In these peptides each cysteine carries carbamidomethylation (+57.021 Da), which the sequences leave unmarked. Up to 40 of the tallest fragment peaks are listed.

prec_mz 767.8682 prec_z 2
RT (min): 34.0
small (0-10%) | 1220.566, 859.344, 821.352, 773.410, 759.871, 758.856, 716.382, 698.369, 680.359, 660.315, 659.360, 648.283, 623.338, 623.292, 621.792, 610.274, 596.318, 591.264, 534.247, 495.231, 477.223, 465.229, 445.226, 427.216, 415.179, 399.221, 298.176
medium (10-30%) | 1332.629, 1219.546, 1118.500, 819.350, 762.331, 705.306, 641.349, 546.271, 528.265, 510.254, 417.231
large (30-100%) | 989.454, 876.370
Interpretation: TTITELGGGGGGGGGGMR
Est. probability: 99%
Modifications: none | Formula: C60H103N21O24S | Precursor mass error: +0.8 ppm | Protein: Fibrinogen alpha chain (LOC106578169, A0A1S3N9Y0) | Position in protein: 310-327 | Neutral mass: 1533.722 Da
Ion assignments: b3-H2O at 298.176, b4-H2O at 399.221, b4 at 417.231, int(TITE) at 445.226, y5 at 477.223, y13^2 at 495.231, b5-H2O at 528.265, y6 at 534.247, b5 at 546.271, y7 at 591.264, y15^2 at 610.274, b6-H2O at 641.349, y8 at 648.283, b6 at 659.360, b7-H2O at 698.369, y9 at 705.306, b7 at 716.382, precursor-H2O^2 at 758.856, y10 at 762.331, b8 at 773.410, y11 at 819.350, y12-NH3 at 859.344, y12 at 876.370, y13 at 989.454, y14 at 1118.500, y15 at 1219.546, y16 at 1332.629

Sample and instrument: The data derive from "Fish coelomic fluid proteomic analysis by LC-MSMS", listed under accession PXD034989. Enzymatic digestion was performed using trypsin. Run on timsTOF Pro.